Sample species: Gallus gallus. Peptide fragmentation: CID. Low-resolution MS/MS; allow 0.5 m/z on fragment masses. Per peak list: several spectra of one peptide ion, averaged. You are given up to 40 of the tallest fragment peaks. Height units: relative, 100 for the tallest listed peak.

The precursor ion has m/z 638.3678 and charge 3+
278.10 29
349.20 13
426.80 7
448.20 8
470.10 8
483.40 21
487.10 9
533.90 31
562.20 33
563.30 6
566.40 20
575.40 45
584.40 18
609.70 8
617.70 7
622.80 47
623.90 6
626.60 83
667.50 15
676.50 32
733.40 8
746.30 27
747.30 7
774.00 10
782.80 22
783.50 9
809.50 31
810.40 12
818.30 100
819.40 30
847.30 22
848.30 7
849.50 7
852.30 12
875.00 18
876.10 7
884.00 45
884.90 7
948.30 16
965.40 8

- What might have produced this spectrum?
    ETRPALALITTIANVAMK 99%

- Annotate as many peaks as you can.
  y2 at 278.10 | y3 at 349.20 | y4 at 448.20 | y5 at 562.20 | y7 at 746.30 | y8 at 847.30 | y9 at 948.30 | b8 at 852.30 | b8 2+ at 426.80 | b9 at 965.40 | b9 2+ at 483.40 | b10 2+ at 533.90 | b11 2+ at 584.40 | b13 2+ at 676.50 | b14 2+ at 733.40 | b15 2+ at 782.80 | b16 2+ at 818.30 | b17 2+ at 884.00 | b11-H2O 2+ at 575.40 | b13-H2O 2+ at 667.50 | b15-H2O 2+ at 774.00 | b16-H2O 2+ at 809.50 | b17-H2O 2+ at 875.00 | y5 iso1 at 563.30 | y7 iso1 at 747.30 | y8 iso1 at 848.30

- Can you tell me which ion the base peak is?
  m/z 818.30: b16 2+, the first 16 residues (ETRPALALITTIANVA), charge 2+.

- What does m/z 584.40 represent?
  It is b11 2+ at m/z 584.40: the first 11 residues (ETRPALALITT), charge 2+.

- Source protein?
  Vitellogenin-2 (VTG2, P02845), residues 560 to 577.